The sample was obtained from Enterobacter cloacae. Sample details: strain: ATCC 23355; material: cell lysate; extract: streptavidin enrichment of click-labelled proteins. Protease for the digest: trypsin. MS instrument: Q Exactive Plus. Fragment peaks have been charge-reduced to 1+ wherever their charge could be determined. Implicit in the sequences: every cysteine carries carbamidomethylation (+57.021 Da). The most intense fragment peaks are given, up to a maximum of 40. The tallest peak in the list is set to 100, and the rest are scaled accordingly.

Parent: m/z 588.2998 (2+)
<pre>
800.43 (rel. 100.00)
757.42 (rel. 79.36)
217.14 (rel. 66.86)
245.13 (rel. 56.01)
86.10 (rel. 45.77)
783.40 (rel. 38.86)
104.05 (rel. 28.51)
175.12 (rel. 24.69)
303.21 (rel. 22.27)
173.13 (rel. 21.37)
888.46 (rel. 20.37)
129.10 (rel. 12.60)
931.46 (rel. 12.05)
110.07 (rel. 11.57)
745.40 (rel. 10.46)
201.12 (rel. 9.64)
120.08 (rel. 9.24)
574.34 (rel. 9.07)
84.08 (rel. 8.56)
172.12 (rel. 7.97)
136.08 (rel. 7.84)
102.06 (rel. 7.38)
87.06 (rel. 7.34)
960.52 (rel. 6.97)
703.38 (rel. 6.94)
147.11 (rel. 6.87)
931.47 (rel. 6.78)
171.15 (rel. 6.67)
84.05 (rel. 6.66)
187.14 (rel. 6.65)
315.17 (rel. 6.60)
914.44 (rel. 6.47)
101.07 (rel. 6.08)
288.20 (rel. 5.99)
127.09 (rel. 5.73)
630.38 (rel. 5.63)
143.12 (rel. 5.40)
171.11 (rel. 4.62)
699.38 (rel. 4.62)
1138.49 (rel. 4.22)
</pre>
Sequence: MLMPEDK[Carbamyl]IR, 90%
Mods: carbamylation on K7
Explained intensity: 58%
Cleavages seen: 6 of 8
Source protein: RNA polymerase sigma factor RpoD (rpoD, A0AB37VFH4)
Order taken from the database: M1-L2, D6-K7
Annotated peaks: y6 = 800.43, a2 = 217.14, b2 = 245.13, immonium L/I = 86.10, y6-NH3 = 783.40, immonium M = 104.05, y1 = 175.12, y7 = 931.46, y4 = 574.34, immonium E = 102.06, y5 = 703.38, immonium E-H2O = 84.05, y7-NH3 = 914.44, y2 = 288.20